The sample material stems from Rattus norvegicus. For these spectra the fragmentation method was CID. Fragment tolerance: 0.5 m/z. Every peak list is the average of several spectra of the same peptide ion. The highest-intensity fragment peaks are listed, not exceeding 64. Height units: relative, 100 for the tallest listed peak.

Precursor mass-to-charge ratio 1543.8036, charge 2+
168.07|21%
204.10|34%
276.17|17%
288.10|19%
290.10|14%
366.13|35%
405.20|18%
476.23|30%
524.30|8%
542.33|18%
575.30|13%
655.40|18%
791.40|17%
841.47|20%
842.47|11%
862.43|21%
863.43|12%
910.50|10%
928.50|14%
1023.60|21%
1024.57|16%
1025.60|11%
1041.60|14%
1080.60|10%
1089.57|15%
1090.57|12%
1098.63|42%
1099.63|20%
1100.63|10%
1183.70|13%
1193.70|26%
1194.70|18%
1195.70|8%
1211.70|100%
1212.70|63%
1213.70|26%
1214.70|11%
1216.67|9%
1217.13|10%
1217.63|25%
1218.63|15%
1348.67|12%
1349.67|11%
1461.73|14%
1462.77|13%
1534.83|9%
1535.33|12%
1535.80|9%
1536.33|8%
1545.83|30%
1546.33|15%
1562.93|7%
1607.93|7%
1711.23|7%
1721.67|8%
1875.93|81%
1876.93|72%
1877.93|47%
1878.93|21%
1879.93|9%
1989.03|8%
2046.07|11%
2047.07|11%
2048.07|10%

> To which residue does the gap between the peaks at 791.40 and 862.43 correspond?
The separation is 71.03, consistent with alanine (A) at residue mass 71.04.

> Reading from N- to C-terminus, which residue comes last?
K, that is, lysine.

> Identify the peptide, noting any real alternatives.
LISEVIGESLGIPMSVLMGANIASEVAEEK (99%)

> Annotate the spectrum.
276.17 (y2), 405.20 (y3), 476.23 (y4), 575.30 (y5), 791.40 (y7), 862.43 (y8), 1089.57 (y10), 1217.63 (y12), 1348.67 (y13), 1461.73 (y14), 1875.93 (y18), 1989.03 (y19), 2046.07 (y20), 1216.67 (y24^2), 542.33 (b5), 655.40 (b6), 841.47 (b8), 928.50 (b9), 1041.60 (b10), 1098.63 (b11), 1211.70 (b12), 524.30 (b5-H2O), 910.50 (b9-H2O), 1023.60 (b10-H2O), 1080.60 (b11-H2O), 1193.70 (b12-H2O), 1607.93 (b16-H2O), 1183.70 (a12), 1534.83 (parent-H2O^2), 842.47 (b8 iso1), 863.43 (y8 iso1), 1024.57 (b10-H2O iso1), 1090.57 (y10 iso1), 1099.63 (b11 iso1), 1194.70 (b12-H2O iso1), 1212.70 (b12 iso1), 1218.63 (y12 iso1), 1349.67 (y13 iso1), 1462.77 (y14 iso1), 1876.93 (y18 iso1), 2047.07 (y20 iso1)

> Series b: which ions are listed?
b5, b6, b8, b9, b10, b11 and b12.

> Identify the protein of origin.
Glycerol-3-phosphate dehydrogenase [NAD(+)], cytoplasmic (Gpd1, O35077), residues 131 to 160.

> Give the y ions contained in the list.
y2, y3, y4, y5, y7, y8, y10, y12, y13, y14, y18, y19, y20 and y24.

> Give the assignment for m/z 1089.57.
Peak at m/z 1089.57, assigned y10: the last 10 residues (NIASEVAEEK), charge 1+.